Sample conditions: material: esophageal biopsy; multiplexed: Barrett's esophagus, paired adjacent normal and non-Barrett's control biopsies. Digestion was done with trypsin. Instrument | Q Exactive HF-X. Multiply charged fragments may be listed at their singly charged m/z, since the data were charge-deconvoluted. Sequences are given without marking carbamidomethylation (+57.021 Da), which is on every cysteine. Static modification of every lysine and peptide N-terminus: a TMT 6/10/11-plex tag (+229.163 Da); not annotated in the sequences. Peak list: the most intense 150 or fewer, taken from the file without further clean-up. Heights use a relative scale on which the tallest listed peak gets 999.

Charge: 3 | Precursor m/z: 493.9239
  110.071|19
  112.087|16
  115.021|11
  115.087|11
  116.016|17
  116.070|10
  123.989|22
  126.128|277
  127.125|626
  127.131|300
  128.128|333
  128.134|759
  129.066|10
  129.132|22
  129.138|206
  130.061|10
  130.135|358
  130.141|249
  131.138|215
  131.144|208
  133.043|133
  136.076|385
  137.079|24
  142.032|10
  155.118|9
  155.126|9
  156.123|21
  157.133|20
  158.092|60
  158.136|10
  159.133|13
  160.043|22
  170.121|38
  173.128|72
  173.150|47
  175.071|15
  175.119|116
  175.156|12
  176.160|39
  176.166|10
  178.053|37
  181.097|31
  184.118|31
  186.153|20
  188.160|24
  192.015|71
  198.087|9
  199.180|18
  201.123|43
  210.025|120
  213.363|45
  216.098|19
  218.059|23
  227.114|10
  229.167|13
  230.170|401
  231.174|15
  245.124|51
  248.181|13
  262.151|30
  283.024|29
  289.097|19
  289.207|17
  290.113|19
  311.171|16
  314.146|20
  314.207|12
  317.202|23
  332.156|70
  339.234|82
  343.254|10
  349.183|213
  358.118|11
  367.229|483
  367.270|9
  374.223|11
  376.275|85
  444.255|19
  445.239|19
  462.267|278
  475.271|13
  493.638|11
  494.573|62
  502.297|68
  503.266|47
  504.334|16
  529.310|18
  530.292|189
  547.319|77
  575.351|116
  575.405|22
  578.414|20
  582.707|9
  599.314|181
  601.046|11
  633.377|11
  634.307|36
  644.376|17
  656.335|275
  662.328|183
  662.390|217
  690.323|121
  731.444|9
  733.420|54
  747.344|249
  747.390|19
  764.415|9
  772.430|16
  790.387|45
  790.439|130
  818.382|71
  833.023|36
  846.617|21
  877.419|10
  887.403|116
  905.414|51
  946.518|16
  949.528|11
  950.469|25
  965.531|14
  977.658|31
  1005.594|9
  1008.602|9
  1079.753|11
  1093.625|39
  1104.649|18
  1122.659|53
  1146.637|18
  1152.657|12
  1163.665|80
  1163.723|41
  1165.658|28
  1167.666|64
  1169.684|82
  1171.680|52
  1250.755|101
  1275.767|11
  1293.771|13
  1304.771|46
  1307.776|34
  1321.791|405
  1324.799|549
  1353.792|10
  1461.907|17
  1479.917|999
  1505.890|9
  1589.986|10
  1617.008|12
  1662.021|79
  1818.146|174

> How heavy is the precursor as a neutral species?
1478.750 Da, from (m/z − 1.00728) × 3.

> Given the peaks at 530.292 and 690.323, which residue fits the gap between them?
Taking the difference yields 160.031, in agreement with cysteine (C) with carbamidomethylation, residue mass 160.031.

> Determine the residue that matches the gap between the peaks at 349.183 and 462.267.
The gap equals 113.084 and corresponds to leucine or isoleucine (L/I), which has a residue mass of 113.084.

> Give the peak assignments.
128.134: tag reporter, 127.125: tag reporter, 367.229: b1+, 230.170: tag ion, 136.076: imm Y, 130.135: tag reporter, 128.128: tag reporter, 127.131: tag reporter, 462.267: y4+, 126.128: tag reporter, 747.344: b4+, 130.141: tag reporter, 131.138: tag reporter, 349.183: y3+, 131.144: tag reporter, 129.138: tag reporter, 530.292: b2+, 662.328: a3+, 133.043: imm C(cam), 790.439: y8+, 690.323: b3+, 575.351: y5+, 887.403: b6-H2O+, 175.119: y1+, 339.234: a1+, 818.382: b5+, 332.156: y3-NH3+, 502.297: a2+, 158.092: y1-NH3+, 733.420: y7+, 245.124: y2-NH3+, 905.414: b6+, 790.387: a5+, 184.118: b1++, 262.151: y2+, 950.469: y9+, 137.079: imm Y 13C, 129.132: tag reporter, 444.255: y4-H2O+, 445.239: y4-NH3+, 216.098: int. GAS, 289.097: int. CGA, 110.071: imm H, 644.376: y6-H2O+, 112.087: imm R-NH3, 772.430: y8-H2O+, 231.174: tag ion 13C, 314.207: int. SLI, 877.419: a6+, 198.087: int. GAS-H2O

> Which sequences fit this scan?
HYCGASLISSR, 99%

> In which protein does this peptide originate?
Transmembrane protease serine 11B (TMPRSS11B, Q86T26), residues 208 to 218.

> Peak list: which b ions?
b1, b2, b3, b4, b5 and b6.